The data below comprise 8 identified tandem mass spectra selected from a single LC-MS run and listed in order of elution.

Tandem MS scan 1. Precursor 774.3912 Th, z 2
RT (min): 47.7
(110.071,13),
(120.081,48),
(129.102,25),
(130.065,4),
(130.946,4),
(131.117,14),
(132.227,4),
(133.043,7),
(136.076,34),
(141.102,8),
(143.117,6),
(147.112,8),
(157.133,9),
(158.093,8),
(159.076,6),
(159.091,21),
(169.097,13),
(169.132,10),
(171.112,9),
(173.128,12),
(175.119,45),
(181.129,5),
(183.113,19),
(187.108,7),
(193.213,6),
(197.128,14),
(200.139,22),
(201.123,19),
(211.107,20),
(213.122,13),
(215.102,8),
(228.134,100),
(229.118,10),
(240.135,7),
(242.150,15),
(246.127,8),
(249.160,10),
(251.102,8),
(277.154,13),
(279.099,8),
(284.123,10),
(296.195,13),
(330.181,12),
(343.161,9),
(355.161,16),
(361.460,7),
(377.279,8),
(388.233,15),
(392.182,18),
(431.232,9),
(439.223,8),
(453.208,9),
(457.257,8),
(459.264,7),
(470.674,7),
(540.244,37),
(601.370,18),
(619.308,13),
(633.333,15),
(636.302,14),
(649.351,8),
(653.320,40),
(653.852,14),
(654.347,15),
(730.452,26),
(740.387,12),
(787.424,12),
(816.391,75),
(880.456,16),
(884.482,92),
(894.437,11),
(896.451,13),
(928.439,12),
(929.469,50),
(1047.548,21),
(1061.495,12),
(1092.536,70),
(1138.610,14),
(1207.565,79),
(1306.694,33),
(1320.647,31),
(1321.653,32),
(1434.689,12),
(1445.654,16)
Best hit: INIDYLYISYDR - very high
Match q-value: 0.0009; Source protein: ACT domain protein (HMP0721_0992, E6MG59); Location: 94-105; Residues whose order the peaks leave open: Y10-D11
Matched peaks: 228.134 is b2, 1207.565 is y9, 816.391 is y6, 1092.536 is y8, 929.469 is y7, 175.119 is y1, 653.320 is y5, 540.244 is y4, 136.076 is immonium Y, 1321.653 is y10 M+1, 1320.647 is y10, 200.139 is a2, 211.107 is b2-17, 201.123 is internal IS, 183.113 is internal IS-18, 392.182 is internal IDY, 636.302 is y5-17, 277.154 is internal YL, 619.308 is b5, 1434.689 is y11, 173.128 is internal IS-28, 229.118 is internal ID, 249.160 is internal YL-28, 453.208 is y3, 343.161 is internal NID, 439.223 is b4-17, 251.102 is internal SY, 279.099 is internal DY, 158.093 is y1-17

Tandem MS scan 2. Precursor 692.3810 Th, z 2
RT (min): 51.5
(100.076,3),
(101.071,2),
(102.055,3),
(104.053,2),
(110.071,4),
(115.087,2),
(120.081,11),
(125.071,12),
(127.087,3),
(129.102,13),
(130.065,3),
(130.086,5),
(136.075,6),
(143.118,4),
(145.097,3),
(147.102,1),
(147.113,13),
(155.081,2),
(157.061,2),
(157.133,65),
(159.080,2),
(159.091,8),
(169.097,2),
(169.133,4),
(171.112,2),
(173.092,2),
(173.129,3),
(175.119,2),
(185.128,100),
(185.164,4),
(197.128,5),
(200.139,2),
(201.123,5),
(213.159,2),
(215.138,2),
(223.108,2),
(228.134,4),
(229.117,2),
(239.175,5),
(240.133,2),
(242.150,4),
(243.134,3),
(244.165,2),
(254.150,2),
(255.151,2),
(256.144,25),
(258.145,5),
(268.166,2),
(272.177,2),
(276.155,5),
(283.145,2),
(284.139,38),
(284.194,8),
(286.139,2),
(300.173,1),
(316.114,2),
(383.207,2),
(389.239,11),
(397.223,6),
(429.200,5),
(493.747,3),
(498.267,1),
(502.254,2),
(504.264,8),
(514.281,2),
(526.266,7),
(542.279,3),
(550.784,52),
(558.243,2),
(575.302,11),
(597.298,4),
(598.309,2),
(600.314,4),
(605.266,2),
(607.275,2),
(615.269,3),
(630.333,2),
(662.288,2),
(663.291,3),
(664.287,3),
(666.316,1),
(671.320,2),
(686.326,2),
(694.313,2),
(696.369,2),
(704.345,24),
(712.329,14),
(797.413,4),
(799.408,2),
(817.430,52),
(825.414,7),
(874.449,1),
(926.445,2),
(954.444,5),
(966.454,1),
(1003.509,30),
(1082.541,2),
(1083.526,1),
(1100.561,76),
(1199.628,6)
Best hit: AIVPWLEADLEK - very high
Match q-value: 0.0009; Source protein: Small ribosomal subunit protein uS4 (rpsD, E6MHJ8); Location: 169-180; Residues whose order the peaks leave open: A1-I2
Matched peaks: 185.128 is b2, 1100.561 is y9, 157.133 is a2, 550.784 is y9^2+, 817.430 is y7, 284.139 is internal PW, 1003.509 is y8, 256.144 is internal PW-28, 704.345 is y6, 712.329 is internal PWLEAD, 129.102 is y1-18, 147.113 is y1, 389.239 is y3, 575.302 is y5, 284.194 is b3, 504.264 is y4, 159.091 is immonium W, 526.266 is internal PWLE, 397.223 is internal PWL, 1199.628 is y10, 429.200 is internal LEAD, 201.123 is internal DL-28, 276.155 is y2, 130.086 is y1-17, 197.128 is internal VP, 258.145 is y2-18, 169.133 is internal VP-28, 597.298 is internal PWLEA, 600.314 is y10^2+, 185.164 is internal IV-28, 102.055 is immonium E, 493.747 is y8-17^2+, 243.134 is internal LE, 213.159 is internal IV, 502.254 is y8^2+, 1082.541 is y9-18, 272.177 is internal WL-28, 316.114 is internal EAD, 215.138 is internal LE-28, 229.117 is internal DL, 383.207 is internal VPW, 1083.526 is y9-17, 300.173 is internal WL

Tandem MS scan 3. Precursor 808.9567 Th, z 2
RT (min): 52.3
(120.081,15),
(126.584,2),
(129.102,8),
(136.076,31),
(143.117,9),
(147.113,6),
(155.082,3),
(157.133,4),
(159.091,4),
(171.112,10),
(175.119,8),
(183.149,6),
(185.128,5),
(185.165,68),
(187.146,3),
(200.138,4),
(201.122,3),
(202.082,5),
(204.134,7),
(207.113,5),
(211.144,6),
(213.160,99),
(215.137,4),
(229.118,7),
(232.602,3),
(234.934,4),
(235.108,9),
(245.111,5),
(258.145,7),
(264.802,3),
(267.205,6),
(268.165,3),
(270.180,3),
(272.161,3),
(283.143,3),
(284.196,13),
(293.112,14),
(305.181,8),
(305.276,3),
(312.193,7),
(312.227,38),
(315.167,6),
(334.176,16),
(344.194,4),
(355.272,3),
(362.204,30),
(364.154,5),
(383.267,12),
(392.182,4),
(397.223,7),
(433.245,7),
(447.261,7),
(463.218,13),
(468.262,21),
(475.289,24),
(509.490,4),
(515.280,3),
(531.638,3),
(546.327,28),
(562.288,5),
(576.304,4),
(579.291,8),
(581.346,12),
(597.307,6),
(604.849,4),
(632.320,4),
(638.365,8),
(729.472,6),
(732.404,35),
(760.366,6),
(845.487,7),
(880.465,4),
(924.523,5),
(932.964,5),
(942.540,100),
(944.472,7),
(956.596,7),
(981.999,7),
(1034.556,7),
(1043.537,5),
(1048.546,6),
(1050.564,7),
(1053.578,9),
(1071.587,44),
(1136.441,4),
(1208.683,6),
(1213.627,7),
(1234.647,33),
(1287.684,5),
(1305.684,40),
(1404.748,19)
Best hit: VIVAYEPIWAIGTGK - very high
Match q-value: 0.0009; Source protein: Triosephosphate isomerase (tpiA, E6MEK9); Location: 160-174; Residues whose order the peaks leave open: V1-I2
Matched peaks: 942.540 is y9, 213.160 is b2, 185.165 is a2, 1071.587 is b9, 1305.684 is y12, 312.227 is b3, 732.404 is y7, 1234.647 is y11, 136.076 is immonium Y, 362.204 is y4, 546.327 is b5, 475.289 is y5, 468.262 is internal PIWA, 1404.748 is y13, 334.176 is internal VAY, 293.112 is internal YE, 284.196 is internal IVA, 463.218 is internal VAYE, 383.267 is b4, 581.346 is internal PIWAI, 171.112 is internal VA, 1053.578 is b9-18, 143.117 is internal VA-28, 235.108 is internal AY, 305.181 is y3, 129.102 is y1-18, 638.365 is internal PIWAIG, 447.261 is internal IVAY, 204.134 is y2, 845.487 is y8, 397.223 is internal PIW, 183.149 is internal PI-28, 147.113 is y1, 211.144 is internal PI, 1287.684 is y12-18, 185.128 is internal AI, 207.113 is internal AY-28, 924.523 is y9-18, 157.133 is internal AI-28, 344.194 is y4-18, 159.091 is immonium W, 355.272 is a4, 272.161 is internal IGT

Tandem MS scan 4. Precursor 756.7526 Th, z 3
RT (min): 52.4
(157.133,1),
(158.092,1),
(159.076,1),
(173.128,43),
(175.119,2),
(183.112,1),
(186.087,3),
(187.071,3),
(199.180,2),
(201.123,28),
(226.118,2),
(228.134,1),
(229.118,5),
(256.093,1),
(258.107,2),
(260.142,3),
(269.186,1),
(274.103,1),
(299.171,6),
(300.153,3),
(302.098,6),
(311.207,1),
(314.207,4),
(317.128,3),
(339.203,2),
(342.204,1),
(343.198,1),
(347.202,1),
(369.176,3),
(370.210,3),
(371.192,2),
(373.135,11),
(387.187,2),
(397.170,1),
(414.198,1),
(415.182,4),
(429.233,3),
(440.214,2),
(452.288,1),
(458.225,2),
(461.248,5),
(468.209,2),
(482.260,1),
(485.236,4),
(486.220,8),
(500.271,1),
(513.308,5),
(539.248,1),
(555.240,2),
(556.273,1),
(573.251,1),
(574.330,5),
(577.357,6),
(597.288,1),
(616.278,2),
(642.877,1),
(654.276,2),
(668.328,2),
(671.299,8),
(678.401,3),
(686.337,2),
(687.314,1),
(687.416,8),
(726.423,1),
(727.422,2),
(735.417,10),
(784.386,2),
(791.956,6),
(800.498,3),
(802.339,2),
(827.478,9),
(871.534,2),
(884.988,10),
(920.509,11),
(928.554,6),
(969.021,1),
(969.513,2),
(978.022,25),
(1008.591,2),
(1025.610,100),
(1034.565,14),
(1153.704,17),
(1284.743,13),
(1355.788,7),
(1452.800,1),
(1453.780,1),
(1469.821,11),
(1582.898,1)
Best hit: SLIDADAINAMKPGAILINTAR - very high
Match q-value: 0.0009; Source protein: 4-phosphoerythronate dehydrogenase (pdxB, E6MDT0); Location: 214-235; Residues whose order the peaks leave open: S1-L2, T20-A21
Matched peaks: 1025.610 is y10, 173.128 is a2, 201.123 is b2, 978.022 is y19^2+, 1153.704 is y11, 1034.565 is y20^2+, 1284.743 is y12, 920.509 is y18^2+, 1469.821 is y14, 373.135 is internal DADA, 884.988 is y17^2+, 735.417 is y14^2+, 827.478 is y16^2+, 687.416 is y6, 1355.788 is y13, 302.098 is internal DAD, 791.956 is y15^2+, 299.171 is internal AIN, 577.357 is y11^2+, 928.554 is y9, 574.330 is y5, 229.118 is internal ID, 461.248 is y4, 513.308 is y10^2+, 314.207 is b3, 415.182 is internal IDAD, 260.142 is internal MK, 317.128 is internal NAM, 800.498 is y7, 370.210 is internal AINA, 187.071 is internal DA, 429.233 is b4, 186.087 is internal NA, 678.401 is y13^2+, 300.153 is internal IDA, 1008.591 is y10-17, 226.118 is internal PGA, 969.513 is y19-17^2+, 175.119 is y1, 686.337 is b7, 258.107 is internal ADA, 871.534 is y8, 668.328 is b7-18, 371.192 is internal ADAI, 339.203 is internal PGAI, 228.134 is internal IN, 969.021 is y19-18^2+, 159.076 is internal DA-28, 1582.898 is y15, 482.260 is b5-18, 452.288 is internal PGAIL, 1452.800 is y14-17, 597.288 is b6-18, 642.877 is y12^2+, 342.204 is internal LID, 500.271 is b5, 183.112 is b2-18, 414.198 is internal DAIN, 158.092 is y1-17, 347.202 is y3

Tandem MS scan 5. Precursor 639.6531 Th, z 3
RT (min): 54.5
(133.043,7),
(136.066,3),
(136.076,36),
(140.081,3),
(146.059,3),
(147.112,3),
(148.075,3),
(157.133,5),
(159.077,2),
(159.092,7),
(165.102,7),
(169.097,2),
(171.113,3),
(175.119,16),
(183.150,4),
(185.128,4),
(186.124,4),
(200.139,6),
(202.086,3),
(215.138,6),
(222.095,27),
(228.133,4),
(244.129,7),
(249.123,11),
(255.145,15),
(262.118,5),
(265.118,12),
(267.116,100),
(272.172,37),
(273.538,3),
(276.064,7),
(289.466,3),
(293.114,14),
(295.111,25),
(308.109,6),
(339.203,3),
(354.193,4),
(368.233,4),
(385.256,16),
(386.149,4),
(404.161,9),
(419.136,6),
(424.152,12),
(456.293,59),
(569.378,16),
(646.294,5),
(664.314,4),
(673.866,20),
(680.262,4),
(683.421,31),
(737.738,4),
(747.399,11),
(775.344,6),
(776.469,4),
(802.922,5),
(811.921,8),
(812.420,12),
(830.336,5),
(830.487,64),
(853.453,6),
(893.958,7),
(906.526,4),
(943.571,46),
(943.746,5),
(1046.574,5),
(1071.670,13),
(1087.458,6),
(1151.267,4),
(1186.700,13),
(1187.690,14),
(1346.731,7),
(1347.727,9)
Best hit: MYEFC[Carbamidomethyl]DKLFNIALPR - very high
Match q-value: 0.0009; Source protein: Large ribosomal subunit protein uL5 (rplE, E6MHL4); Location: 93-107; Residues whose order the peaks leave open: M1-Y2
Matched peaks: 267.116 is a2, 830.487 is y7, 456.293 is y4, 943.571 is y8, 272.172 is y2, 136.076 is immonium Y, 683.421 is y6, 295.111 is b2, 673.866 is y11^2+, 569.378 is y5, 385.256 is y3, 175.119 is y1, 255.145 is y2-17, 293.114 is internal YE, 1071.670 is y9, 1186.700 is y10, 812.420 is y13^2+ M+1, 265.118 is internal YE-28, 424.152 is b3, 747.399 is y12^2+, 1347.727 is y11 M+1, 404.161 is internal C[Carbamidomethyl]DK, 811.921 is y13^2+, 244.129 is internal DK, 1346.731 is y11, 133.043 is immonium C(cam), 276.064 is internal C[Carbamidomethyl]D, 1087.458 is b8, 308.109 is internal FC[Carbamidomethyl], 200.139 is internal NI-28, 262.118 is internal FN, 802.922 is y13-18^2+, 157.133 is internal IA-28, 368.233 is y3-17, 228.133 is internal NI, 185.128 is internal IA

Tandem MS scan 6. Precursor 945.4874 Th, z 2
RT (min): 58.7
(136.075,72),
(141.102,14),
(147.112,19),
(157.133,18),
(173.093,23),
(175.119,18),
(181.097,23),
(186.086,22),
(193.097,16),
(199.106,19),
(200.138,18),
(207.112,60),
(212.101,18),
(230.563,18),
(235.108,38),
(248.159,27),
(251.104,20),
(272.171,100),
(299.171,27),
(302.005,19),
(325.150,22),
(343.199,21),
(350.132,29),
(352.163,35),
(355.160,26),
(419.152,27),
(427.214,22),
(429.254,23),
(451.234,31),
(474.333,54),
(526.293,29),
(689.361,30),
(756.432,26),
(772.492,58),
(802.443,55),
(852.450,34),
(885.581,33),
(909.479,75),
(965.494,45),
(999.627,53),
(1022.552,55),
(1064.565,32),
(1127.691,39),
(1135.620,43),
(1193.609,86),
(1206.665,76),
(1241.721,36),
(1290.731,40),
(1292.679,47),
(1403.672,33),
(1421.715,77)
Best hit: SFDSYYQNIGQILLTK - very high
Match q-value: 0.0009; Source protein: Glutamate 5-kinase (proB, E6MFR1); Location: 94-109; Residues whose order the peaks leave open: S1-F2, S4-Y5, G10-I12
Matched peaks: 136.075 is immonium Y, 207.112 is a2, 772.492 is y7, 474.333 is y4, 999.627 is y9, 1290.731 is y11, 1127.691 is y10, 235.108 is b2, 885.581 is y8, 350.132 is b3, 299.171 is internal IGQ, 248.159 is y2, 419.152 is b4-18, 147.112 is y1

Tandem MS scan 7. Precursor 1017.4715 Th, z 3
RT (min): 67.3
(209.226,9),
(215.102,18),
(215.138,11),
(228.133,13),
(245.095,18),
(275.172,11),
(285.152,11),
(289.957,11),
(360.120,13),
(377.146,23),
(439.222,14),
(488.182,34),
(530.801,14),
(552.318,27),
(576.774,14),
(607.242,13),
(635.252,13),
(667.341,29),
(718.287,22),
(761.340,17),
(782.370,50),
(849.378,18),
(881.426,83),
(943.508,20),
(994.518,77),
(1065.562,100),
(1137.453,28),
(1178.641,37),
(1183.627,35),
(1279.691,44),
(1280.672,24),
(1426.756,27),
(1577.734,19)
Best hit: AVYDNMNEAEPM[Oxidation]DQFTLAIVDDLTYR - high
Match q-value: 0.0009; Source protein: Pyruvate:ferredoxin oxidoreductase (nifJ, E6MEU9); Location: 381-406; Residues whose order the peaks leave open: A1-E10, P11-Q14, L23-R26
Matched peaks: 1065.562 is y9, 881.426 is y7, 994.518 is y8, 782.370 is y6, 1279.691 is y11, 1178.641 is y10, 488.182 is internal PM[Oxidation]DQ, 667.341 is y5, 1137.453 is b10, 1426.756 is y12, 552.318 is y4, 245.095 is internal PM[Oxidation], 215.102 is internal VD, 360.120 is internal PM[Oxidation]D, 635.252 is internal PM[Oxidation]DQF, 215.138 is internal TL

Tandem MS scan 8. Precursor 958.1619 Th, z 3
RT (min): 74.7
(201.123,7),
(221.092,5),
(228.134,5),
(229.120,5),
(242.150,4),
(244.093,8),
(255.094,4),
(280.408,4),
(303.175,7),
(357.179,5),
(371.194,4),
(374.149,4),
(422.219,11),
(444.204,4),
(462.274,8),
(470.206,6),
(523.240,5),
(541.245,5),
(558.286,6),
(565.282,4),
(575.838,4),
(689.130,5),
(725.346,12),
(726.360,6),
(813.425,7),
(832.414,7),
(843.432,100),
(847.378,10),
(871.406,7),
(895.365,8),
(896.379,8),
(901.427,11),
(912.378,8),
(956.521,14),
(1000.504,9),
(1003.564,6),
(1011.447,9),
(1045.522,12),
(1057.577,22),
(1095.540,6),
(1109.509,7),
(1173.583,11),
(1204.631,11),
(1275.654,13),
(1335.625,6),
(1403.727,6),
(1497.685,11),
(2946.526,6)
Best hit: GVTTAEEAAAVIGEGLQAFTIPGSVAEQR - high
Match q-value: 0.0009; Source protein: GGGtGRT protein (HMP0721_1177, E6MGP4); Location: 70-98; Residues whose order the peaks leave open: G1-A10, I12-L16, P22-E27, Q28-R29
Matched peaks: 843.432 is y8, 1057.577 is y10, 956.521 is y9, 1275.654 is y12, 901.427 is b10, 422.219 is y8^2+, 1204.631 is y11, 1000.504 is b11, 244.093 is internal GEG, 303.175 is y2, 201.123 is internal VT, 1403.727 is y13, 357.179 is internal IGEG, 242.150 is internal LQ

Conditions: Species listed for the study: Anaerostipes caccae and Pseudoramibacter alactolyticus. The sample: material: cells; time: mid-exponential phase. The proteins underwent trypsin digestion. Which instrument and fragmentation? Q Exactive and HCD.